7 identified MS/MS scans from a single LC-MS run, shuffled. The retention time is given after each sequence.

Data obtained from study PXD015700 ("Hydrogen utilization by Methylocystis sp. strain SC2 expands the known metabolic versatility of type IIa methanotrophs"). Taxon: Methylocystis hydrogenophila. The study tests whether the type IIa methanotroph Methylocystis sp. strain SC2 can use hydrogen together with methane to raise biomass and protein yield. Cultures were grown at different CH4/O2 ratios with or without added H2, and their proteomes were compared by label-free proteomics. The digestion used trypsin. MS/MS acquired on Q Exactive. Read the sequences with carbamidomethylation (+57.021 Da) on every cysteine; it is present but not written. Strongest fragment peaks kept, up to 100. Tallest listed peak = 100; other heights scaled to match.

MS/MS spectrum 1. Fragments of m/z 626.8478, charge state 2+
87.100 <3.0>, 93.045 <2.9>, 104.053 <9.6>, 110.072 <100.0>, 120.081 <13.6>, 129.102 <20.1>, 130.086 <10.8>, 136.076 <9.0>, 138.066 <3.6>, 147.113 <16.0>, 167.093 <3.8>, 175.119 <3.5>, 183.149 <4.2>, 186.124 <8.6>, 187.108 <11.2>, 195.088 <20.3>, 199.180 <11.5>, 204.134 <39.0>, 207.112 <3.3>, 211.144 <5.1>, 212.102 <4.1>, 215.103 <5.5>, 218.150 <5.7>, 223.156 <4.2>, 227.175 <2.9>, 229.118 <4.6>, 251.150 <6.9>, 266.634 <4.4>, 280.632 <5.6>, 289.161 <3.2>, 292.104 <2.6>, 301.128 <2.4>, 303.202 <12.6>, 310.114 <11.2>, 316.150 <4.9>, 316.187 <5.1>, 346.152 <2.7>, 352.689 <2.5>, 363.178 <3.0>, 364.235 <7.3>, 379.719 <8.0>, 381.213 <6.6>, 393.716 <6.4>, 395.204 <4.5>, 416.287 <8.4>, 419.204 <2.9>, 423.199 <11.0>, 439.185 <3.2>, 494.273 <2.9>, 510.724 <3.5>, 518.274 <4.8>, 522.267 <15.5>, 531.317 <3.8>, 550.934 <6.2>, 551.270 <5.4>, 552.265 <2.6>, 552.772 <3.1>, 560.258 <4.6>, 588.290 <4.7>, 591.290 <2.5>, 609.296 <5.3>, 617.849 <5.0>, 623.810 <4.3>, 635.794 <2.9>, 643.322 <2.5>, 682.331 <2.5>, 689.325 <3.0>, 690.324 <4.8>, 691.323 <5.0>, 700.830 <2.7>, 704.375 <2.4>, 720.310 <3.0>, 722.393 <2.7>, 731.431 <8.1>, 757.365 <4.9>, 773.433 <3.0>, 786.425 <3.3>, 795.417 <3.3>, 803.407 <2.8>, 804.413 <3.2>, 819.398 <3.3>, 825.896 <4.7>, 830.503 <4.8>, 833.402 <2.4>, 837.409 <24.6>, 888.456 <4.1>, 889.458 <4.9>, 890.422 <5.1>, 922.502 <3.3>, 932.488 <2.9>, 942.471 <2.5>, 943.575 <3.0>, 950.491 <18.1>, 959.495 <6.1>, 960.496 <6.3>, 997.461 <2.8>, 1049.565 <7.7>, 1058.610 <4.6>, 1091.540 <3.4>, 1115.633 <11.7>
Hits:
#1 HGDLVSIDLVGK (0.99)
Fragment annotation: 147.113 is y1; 204.134 is y2; 303.202 is y3; 416.287 is y4; 531.317 is y5; 731.431 is y7; 830.503 is y8; 943.575 is y9; 1058.610 is y10; 1115.633 is y11; 195.088 is b2; 310.114 is b3; 423.199 is b4; 522.267 is b5; 609.296 is b6; 837.409 is b8; 419.204 is b8^2+; 950.491 is b9; 1049.565 is b10; 129.102 is y1-18; 130.086 is y1-17; 186.124 is y2-18; 187.108 is y2-17; 292.104 is b3-18; 591.290 is b6-18; 704.375 is b7-18; 352.689 is b7-18^2+; 819.398 is b8-18; 932.488 is b9-18; 167.093 is a2; 395.204 is a4; 494.273 is a5; 922.502 is a9; 617.849 is parent-18^2+; 229.118 is int. DL; 316.150 is int. SID; 110.072 is imm H
Probable co-eluting peptide: LLHLDGHMADAALHYAK, 3+, precursor 625.99. Ions: 218.150 is y2; 227.175 is b2; 364.235 is b3; 381.213 is y3; 518.274 is y4; 773.433 is y7; 786.425 is b7; 888.456 is y8; 959.495 is y9
Retention time: 63.7 min

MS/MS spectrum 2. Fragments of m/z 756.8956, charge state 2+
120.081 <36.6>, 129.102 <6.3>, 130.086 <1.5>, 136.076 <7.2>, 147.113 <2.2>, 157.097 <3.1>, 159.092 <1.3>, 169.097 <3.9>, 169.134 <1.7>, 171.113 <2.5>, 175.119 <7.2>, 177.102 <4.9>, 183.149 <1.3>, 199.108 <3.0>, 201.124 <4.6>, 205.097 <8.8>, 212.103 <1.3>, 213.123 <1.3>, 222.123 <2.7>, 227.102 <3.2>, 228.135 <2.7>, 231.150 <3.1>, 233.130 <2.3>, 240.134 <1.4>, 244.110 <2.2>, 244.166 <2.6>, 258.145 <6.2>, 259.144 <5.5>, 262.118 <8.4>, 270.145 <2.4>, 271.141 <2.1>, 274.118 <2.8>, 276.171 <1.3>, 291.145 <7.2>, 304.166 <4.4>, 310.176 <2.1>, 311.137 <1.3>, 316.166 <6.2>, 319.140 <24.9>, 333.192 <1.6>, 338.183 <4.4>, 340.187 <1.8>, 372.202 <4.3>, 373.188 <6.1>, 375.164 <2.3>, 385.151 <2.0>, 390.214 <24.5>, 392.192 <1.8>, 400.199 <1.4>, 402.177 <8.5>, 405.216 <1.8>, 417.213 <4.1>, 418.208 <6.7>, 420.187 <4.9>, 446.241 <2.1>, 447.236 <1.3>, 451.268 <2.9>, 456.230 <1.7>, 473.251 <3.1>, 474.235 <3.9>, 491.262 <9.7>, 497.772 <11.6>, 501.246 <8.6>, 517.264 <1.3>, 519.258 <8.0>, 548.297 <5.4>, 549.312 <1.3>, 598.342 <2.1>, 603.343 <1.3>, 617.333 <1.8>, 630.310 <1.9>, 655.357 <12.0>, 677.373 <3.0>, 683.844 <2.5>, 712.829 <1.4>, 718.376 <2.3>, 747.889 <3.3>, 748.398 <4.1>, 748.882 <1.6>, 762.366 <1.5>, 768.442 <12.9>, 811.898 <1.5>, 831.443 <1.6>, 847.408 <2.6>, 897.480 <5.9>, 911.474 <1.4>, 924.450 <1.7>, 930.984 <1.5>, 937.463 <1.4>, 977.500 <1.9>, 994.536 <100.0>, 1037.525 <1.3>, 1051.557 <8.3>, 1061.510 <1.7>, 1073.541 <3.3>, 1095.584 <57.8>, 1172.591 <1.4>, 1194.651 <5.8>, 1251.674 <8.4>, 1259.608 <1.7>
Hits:
#1 GGFGVTPELGFIYR (0.99)
Fragment annotation: 175.119 is y1; 338.183 is y2; 451.268 is y3; 655.357 is y5; 768.442 is y6; 897.480 is y7; 994.536 is y8; 497.772 is y8^2+; 1095.584 is y9; 548.297 is y9^2+; 1194.651 is y10; 1251.674 is y11; 262.118 is b3; 319.140 is b4; 418.208 is b5; 519.258 is b6; 617.333 is y11-18^2+; 244.110 is b3-18; 400.199 is b5-18; 501.246 is b6-18; 291.145 is a4; 390.214 is a5; 491.262 is a6; 747.889 is parent-18^2+; 129.102 is int. GV-28; 157.097 is int. GV; 171.113 is int. LG; 177.102 is int. GF-28; 199.108 is int. TP; 201.124 is int. VT; 205.097 is int. GF; 227.102 is int. PE; 240.134 is int. GVT-18; 258.145 is int. GVT; 304.166 is int. FGV; 340.187 is int. PEL; 405.216 is int. FGVT; 120.081 is imm F; 136.076 is imm Y; 748.398 is parent-18^2+ 13C
Retention time: 96.1 min

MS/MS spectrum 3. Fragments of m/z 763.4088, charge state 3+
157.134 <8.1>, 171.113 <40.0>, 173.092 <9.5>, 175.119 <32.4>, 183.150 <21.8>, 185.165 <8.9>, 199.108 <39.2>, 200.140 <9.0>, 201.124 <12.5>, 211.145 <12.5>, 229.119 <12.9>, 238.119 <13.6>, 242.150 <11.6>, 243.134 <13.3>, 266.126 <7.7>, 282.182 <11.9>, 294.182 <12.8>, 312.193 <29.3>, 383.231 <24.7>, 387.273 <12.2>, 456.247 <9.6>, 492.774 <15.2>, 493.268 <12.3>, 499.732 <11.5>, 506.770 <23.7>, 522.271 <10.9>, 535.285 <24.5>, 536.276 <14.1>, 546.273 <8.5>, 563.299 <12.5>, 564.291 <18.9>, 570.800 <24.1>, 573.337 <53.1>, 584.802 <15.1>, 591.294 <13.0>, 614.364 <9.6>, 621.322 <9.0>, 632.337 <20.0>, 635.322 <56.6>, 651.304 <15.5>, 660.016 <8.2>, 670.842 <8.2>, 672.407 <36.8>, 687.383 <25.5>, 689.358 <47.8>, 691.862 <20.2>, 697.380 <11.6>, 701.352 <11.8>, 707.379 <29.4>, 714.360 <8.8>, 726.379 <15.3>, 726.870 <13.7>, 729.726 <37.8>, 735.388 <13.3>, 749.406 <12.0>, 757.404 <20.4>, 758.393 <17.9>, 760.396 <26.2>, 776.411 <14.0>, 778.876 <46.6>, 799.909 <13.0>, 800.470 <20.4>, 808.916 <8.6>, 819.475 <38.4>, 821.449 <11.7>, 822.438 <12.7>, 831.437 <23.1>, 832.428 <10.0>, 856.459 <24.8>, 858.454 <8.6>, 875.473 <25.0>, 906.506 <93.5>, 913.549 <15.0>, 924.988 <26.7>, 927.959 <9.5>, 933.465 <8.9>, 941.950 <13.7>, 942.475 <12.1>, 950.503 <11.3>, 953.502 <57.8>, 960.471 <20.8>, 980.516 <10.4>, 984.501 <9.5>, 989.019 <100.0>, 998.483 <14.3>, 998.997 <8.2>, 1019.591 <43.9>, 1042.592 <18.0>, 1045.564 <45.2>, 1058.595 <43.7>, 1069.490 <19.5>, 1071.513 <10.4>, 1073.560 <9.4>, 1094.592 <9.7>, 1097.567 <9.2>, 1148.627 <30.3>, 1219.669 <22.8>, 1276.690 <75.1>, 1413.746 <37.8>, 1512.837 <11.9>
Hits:
#1 TPIAGHAQVHGAELSFVGEVLR (0.99)
Fragment annotation: 175.119 is y1; 387.273 is y3; 573.337 is y5; 672.407 is y6; 819.475 is y7; 906.506 is y8; 1019.591 is y9; 1148.627 is y10; 1219.669 is y11; 1276.690 is y12; 1413.746 is y13; 707.379 is y13^2+; 1512.837 is y14; 856.459 is y16^2+; 924.988 is y17^2+; 953.502 is y18^2+; 989.019 is y19^2+; 1045.564 is y20^2+; 697.380 is y20^3+; 729.726 is y21^3+; 199.108 is b2; 312.193 is b3; 383.231 is b4; 776.411 is b8; 875.473 is b9; 506.770 is b10^2+; 535.285 is b11^2+; 570.800 is b12^2+; 635.322 is b13^2+; 691.862 is b14^2+; 735.388 is b15^2+; 808.916 is b16^2+; 858.454 is b17^2+; 980.516 is y19-17^2+; 294.182 is b3-18; 758.393 is b8-18; 726.379 is b15-18^2+; 726.870 is b15-17^2+; 799.909 is b16-18^2+; 942.475 is b19-18^2+; 171.113 is a2; 757.404 is parent-18^3+; 183.150 is int. PI-28; 201.124 is int. LS; 211.145 is int. PI; 229.119 is int. EV; 242.150 is int. IAG; 243.134 is int. EL; 266.126 is int. AGH; 282.182 is int. PIA
Retention time: 77.3 min

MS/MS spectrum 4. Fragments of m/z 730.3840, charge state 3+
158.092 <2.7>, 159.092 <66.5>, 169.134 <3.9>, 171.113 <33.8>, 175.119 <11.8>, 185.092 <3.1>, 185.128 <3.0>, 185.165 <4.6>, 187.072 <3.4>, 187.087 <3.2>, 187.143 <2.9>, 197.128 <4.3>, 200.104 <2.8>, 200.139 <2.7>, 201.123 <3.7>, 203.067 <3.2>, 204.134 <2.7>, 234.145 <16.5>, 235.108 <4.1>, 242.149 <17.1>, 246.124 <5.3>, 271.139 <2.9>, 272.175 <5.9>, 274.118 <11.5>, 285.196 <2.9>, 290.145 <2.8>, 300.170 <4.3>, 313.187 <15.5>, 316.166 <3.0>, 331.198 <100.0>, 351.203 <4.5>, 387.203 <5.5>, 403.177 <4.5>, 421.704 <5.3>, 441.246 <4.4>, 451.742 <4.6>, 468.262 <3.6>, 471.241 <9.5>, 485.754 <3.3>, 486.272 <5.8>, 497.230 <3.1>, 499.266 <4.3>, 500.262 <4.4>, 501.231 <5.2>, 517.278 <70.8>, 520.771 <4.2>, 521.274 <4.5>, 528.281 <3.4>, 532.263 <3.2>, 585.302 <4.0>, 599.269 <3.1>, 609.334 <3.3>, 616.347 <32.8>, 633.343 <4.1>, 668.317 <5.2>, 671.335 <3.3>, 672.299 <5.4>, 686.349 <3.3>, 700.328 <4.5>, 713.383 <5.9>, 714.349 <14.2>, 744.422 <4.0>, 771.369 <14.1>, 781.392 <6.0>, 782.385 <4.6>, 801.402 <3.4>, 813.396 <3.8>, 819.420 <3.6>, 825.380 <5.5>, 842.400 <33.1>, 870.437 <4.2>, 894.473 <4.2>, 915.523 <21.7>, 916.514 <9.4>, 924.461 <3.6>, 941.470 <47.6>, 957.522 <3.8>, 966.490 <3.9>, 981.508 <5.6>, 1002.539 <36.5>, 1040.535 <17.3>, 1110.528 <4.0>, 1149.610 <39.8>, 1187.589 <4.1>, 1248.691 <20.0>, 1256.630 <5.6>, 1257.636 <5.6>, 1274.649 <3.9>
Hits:
#1 AVAAQSGEQVVFSWIVWPSK (0.99)
Fragment annotation: 234.145 is y2; 331.198 is y3; 517.278 is y4; 616.347 is y5; 915.523 is y7; 1002.539 is y8; 1149.610 is y9; 1248.691 is y10; 171.113 is b2; 242.149 is b3; 313.187 is b4; 441.246 is b5; 528.281 is b6; 585.302 is b7; 714.349 is b8; 842.400 is b9; 941.470 is b10; 1040.535 is b11; 1187.589 is b12; 1274.649 is b13; 499.266 is y4-18; 825.380 is b9-17; 1256.630 is b13-18; 686.349 is a8; 185.092 is int. PS; 187.072 is int. GE; 200.104 is int. AQ; 235.108 is int. FS; 246.124 is int. SW-28; 271.139 is int. AAQ; 272.175 is int. WI-28; 274.118 is int. SW; 300.170 is int. WI; 387.203 is int. SWI; 486.272 is int. SWIV; 159.092 is imm W; 1257.636 is b13-18 13C
Retention time: 116.7 min

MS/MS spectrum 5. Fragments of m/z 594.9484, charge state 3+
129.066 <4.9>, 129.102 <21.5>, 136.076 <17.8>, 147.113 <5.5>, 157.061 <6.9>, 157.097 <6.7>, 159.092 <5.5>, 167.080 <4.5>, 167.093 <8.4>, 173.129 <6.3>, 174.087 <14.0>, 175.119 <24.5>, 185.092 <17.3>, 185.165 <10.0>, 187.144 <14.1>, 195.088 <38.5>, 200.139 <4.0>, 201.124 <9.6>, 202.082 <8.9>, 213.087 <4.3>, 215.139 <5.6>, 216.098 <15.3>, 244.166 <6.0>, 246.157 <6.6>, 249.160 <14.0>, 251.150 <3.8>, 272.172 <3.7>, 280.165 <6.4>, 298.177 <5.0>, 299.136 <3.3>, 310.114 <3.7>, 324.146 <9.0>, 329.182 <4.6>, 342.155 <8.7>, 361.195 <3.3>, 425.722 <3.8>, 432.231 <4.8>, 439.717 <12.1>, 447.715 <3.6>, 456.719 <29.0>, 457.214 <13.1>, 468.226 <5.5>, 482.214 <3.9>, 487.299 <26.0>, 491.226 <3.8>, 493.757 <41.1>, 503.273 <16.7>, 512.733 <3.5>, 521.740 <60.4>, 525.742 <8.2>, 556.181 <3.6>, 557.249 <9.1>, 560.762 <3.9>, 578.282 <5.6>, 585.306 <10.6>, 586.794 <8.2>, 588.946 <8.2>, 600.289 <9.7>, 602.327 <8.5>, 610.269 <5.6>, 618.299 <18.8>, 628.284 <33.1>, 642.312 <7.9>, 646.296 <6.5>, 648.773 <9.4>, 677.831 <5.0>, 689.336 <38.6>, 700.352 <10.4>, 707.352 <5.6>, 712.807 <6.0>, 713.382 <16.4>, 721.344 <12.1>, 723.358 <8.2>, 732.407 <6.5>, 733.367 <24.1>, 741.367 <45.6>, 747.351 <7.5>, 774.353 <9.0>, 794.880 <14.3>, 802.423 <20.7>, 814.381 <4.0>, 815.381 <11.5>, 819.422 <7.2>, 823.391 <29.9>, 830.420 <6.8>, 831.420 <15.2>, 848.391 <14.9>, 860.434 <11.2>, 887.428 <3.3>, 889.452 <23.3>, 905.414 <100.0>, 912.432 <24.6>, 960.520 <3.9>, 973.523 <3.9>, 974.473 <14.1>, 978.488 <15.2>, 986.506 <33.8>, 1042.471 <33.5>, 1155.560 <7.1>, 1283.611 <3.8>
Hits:
#1 HGFSAGALHGDMDQLAR (0.99)
Fragment annotation: 175.119 is y1; 246.157 is y2; 487.299 is y4; 602.327 is y5; 733.367 is y6; 848.391 is y7; 905.414 is y8; 1042.471 is y9; 521.740 is y9^2+; 1155.560 is y10; 578.282 is y10^2+; 1283.611 is y12; 642.312 is y12^2+; 677.831 is y13^2+; 721.344 is y14^2+; 794.880 is y15^2+; 823.391 is y16^2+; 195.088 is b2; 342.155 is b3; 557.249 is b6; 628.284 is b7; 741.367 is b8; 439.717 is b9^2+; 468.226 is b10^2+; 525.742 is b11^2+; 648.773 is b13^2+; 712.807 is b14^2+; 512.733 is y9-18^2+; 814.381 is y16-18^2+; 324.146 is b3-18; 482.214 is b5-18; 610.269 is b7-18; 723.358 is b8-18; 167.093 is a2; 600.289 is a7; 588.946 is parent-18^3+; 129.066 is int. AG; 216.098 is int. SAG; 251.150 is int. LH; 310.114 is int. HGD
Retention time: 52.3 min

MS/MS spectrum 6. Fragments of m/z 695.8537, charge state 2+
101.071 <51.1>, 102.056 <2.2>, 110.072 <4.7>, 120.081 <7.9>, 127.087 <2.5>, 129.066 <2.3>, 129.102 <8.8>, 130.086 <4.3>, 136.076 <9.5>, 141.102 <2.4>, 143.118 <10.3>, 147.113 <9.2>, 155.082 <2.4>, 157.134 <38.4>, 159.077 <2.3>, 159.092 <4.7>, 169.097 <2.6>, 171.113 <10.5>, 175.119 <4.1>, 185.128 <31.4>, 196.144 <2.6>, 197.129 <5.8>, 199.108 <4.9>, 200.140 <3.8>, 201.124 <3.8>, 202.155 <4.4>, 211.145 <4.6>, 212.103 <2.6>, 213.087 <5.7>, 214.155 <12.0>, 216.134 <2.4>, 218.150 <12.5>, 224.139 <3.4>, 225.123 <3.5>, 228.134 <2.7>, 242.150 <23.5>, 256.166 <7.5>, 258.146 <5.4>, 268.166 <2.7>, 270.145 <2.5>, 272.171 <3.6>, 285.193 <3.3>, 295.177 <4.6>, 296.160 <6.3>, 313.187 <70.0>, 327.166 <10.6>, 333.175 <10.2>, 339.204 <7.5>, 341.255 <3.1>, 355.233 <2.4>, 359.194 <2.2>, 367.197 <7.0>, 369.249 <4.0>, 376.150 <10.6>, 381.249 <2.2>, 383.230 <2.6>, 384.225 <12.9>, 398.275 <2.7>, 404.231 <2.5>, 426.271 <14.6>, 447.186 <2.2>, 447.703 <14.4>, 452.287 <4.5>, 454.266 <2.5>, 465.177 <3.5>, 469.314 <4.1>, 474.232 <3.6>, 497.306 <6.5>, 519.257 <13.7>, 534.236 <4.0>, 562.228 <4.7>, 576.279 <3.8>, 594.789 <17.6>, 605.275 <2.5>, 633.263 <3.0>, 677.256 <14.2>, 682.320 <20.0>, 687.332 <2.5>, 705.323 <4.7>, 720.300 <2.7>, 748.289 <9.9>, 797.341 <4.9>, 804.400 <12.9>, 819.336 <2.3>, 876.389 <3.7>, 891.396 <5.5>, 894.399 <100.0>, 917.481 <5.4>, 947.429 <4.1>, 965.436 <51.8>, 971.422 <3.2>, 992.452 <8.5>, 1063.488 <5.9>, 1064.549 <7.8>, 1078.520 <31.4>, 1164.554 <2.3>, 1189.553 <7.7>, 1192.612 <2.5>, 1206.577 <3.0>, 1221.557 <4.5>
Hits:
#1 ALQLAPDYWDAK (0.99)
Fragment annotation: 147.113 is y1; 218.150 is y2; 333.175 is y3; 519.257 is y4; 682.320 is y5; 797.341 is y6; 894.399 is y7; 447.703 is y7^2+; 965.436 is y8; 1078.520 is y9; 1206.577 is y10; 185.128 is b2; 313.187 is b3; 426.271 is b4; 497.306 is b5; 129.102 is y1-18; 130.086 is y1-17; 200.140 is y2-18; 201.124 is y2-17; 876.389 is y7-18; 947.429 is y8-18; 1189.553 is y10-17; 594.789 is y10-18^2+; 295.177 is b3-18; 296.160 is b3-17; 157.134 is a2; 285.193 is a3; 398.275 is a4; 469.314 is a5; 141.102 is int. AP-28; 169.097 is int. AP; 213.087 is int. PD; 214.155 is int. LQ-28; 242.150 is int. LQ; 355.233 is int. LQL; 376.150 is int. PDY; 447.186 is int. APDY; 465.177 is int. DYW; 562.228 is int. PDYW; 677.256 is int. PDYWD; 748.289 is int. PDYWDA; 101.071 is imm Q; 136.076 is imm Y; 159.092 is imm W
Retention time: 75.5 min

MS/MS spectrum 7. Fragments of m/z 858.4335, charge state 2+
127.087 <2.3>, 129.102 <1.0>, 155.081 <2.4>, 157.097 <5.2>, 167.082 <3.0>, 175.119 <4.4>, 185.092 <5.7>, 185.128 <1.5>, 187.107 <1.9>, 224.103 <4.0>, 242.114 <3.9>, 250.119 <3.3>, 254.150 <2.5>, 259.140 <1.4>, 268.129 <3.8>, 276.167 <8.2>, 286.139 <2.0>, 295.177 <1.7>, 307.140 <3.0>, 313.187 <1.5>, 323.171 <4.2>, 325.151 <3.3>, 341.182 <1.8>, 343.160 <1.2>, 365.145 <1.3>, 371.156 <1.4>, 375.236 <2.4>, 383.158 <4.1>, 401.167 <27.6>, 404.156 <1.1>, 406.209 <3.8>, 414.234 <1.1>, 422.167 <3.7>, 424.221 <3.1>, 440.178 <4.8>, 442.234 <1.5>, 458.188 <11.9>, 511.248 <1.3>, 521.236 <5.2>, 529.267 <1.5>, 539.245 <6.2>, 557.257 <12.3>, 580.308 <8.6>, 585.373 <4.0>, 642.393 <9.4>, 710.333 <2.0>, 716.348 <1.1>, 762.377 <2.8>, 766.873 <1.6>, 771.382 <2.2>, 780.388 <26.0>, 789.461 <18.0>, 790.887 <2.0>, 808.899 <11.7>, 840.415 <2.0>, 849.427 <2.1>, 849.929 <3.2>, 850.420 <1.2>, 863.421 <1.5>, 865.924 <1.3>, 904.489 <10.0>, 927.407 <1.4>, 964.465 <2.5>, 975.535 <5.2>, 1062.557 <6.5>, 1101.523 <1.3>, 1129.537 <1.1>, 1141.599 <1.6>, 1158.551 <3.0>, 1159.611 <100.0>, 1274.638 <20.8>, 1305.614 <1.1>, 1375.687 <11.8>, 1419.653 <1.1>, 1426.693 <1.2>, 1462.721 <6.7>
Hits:
#1 VGPSTDPSADFGPLVTR (0.99)
Fragment annotation: 175.119 is y1; 276.167 is y2; 375.236 is y3; 585.373 is y5; 642.393 is y6; 789.461 is y7; 904.489 is y8; 975.535 is y9; 1062.557 is y10; 1159.611 is y11; 580.308 is y11^2+; 1274.638 is y12; 1375.687 is y13; 1462.721 is y14; 780.388 is y15^2+; 808.899 is y16^2+; 157.097 is b2; 254.150 is b3; 341.182 is b4; 442.234 is b5; 557.257 is b6; 927.407 is b10; 259.140 is y2-17; 1141.599 is y11-18; 771.382 is y15-18^2+; 323.171 is b4-18; 424.221 is b5-18; 539.245 is b6-18; 129.102 is a2; 313.187 is a4; 414.234 is a5; 849.427 is parent-18^2+; 127.087 is int. GP-28; 155.081 is int. GP; 167.082 is int. PS-18; 185.092 is int. PS; 224.103 is int. GPS-18; 242.114 is int. GPS; 268.129 is int. PST-18; 286.139 is int. PST; 343.160 is int. GPST; 371.156 is int. DPSA; 401.167 is int. PSTD; 849.929 is parent-18^2+ 13C
Retention time: 72.3 min